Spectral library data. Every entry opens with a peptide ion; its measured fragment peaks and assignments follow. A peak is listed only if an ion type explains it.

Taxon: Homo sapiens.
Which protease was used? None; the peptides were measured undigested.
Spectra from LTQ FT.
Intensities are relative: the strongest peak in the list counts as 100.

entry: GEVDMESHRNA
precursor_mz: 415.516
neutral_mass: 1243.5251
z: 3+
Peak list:
ion 159.076: 56 = a2
ion 187.072: 26 = b2
ion 348.165: 18 = y6-H2O^2
ion 497.259: 20 = y4
ion 529.736: 51 = y9^2
ion 584.287: 39 = y5
ion 713.333: 30 = y6
ion 844.372: 100 = y7
ion 959.397: 94 = y8
END
Est. probability: 0.99

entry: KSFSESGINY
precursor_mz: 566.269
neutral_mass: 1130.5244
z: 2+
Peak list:
ion 120.081: 11 = Imm-F
ion 136.075: 62 = Imm-Y
ion 182.081: 44 = y1
ion 228.134: 7 = int. IN
ion 279.097: 26 = y2-NH3
ion 296.124: 32 = y2
ion 579.279: 6 = b5
ion 666.312: 13 = b6
ion 705.323: 13 = b7-H2O
ion 723.330: 84 = b7
ion 808.422: 15 = a8
ion 818.408: 11 = b8-H2O
ion 836.414: 100 = b8
ion 922.464: 7 = a9
ion 933.435: 10 = b9-NH3
ion 950.457: 60 = b9
END
Est. probability: 0.99

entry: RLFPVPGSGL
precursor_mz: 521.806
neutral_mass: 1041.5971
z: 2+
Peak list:
ion 120.081: 9 = Imm-F
ion 132.102: 8 = y1
ion 189.123: 8 = y2
ion 242.113: 6 = int. PGS
ion 276.156: 4 = y3
ion 299.134: 4 = int. PGSG
ion 412.218: 9 = y5-H2O
ion 417.261: 9 = b3
ion 430.229: 55 = y5
ion 585.387: 33 = a5
ion 613.381: 100 = b5
ion 626.351: 3 = y7
ion 767.455: 10 = b7
ion 826.495: 3 = a8
ion 854.490: 19 = b8
ion 911.507: 14 = b9
END
Est. probability: 0.99

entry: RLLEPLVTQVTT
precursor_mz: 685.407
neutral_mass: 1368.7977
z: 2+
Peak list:
ion 183.113: 6 = int. VT-H2O
ion 201.123: 6 = int. VT
ion 203.102: 10 = y2-H2O
ion 211.144: 5 = int. PL
ion 221.113: 15 = y2
ion 230.113: 14 = int. TQ
ion 270.192: 8 = b2
ion 329.181: 7 = int. VTQ
ion 512.319: 16 = b4
ion 516.813: 8 = b9-H2O^2
ion 722.456: 37 = b6
ion 793.529: 6 = a7
ion 821.525: 100 = b7
ion 904.558: 36 = b8-H2O
ion 922.568: 40 = b8
ion 1050.630: 68 = b9
ion 1121.698: 24 = a10
ion 1149.696: 90 = b10
ion 1250.745: 35 = b11
END
Est. probability: 0.99

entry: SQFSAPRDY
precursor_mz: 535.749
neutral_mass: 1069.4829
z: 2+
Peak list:
ion 120.080: 7 = Imm-F
ion 136.076: 5 = Imm-Y
ion 182.080: 2 = y1
ion 188.102: 3 = a2
ion 199.071: 4 = b2-NH3
ion 216.098: 32 = b2
ion 363.165: 2 = b3
ion 533.232: 3 = y4-NH3
ion 550.261: 12 = y4
ion 621.297: 8 = y5
ion 708.329: 35 = y6
ion 855.398: 100 = y7
ion 966.431: 6 = y8-NH3
END
Est. probability: 0.99

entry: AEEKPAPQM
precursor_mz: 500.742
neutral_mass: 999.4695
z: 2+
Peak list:
ion 150.058: 61 = y1
ion 173.092: 94 = a2
ion 201.087: 77 = b2
ion 358.143: 52 = y3-NH3
ion 362.189: 35 = b7^2
ion 375.169: 45 = y3
ion 543.259: 37 = y5
ion 626.315: 83 = b6
ion 723.365: 40 = b7
ion 800.397: 100 = y7
ion 851.430: 48 = b8
END
Est. probability: 0.99